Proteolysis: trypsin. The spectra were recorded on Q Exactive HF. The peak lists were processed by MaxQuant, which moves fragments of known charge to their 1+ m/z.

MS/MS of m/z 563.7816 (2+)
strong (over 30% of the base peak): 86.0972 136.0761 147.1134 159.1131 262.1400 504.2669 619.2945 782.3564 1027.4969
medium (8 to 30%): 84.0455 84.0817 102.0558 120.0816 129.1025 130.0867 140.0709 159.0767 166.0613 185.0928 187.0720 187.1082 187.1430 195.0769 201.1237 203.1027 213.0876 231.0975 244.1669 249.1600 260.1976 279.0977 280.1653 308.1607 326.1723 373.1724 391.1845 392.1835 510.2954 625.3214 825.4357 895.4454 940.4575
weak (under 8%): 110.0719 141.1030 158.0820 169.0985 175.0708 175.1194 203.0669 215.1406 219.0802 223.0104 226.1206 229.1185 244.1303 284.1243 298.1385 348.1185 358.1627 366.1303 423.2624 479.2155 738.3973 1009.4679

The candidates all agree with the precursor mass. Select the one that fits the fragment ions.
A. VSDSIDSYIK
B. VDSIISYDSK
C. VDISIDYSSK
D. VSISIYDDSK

Option A.

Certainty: 90%
Peaks accounted for:
immonium K-NH3	84.0817
immonium L/I	86.0972
y1-H2O	129.1025
y1-NH3	130.0867
immonium Y	136.0761
y1	147.1134
a2	159.1131
b2-H2O	169.0985
int. SD-CO	175.0708
b2	187.1082
int. SI	201.1237
int. SD	203.0669
int. ID	229.1185
y2	260.1976
b3-H2O	284.1243
int. DSY-H2O	348.1185
int. DSY	366.1303
y3	423.2624
int. IDSY	479.2155
y4	510.2954
y5	625.3214
y6	738.3973
y7	825.4357
y8	940.4575
y9	1027.4969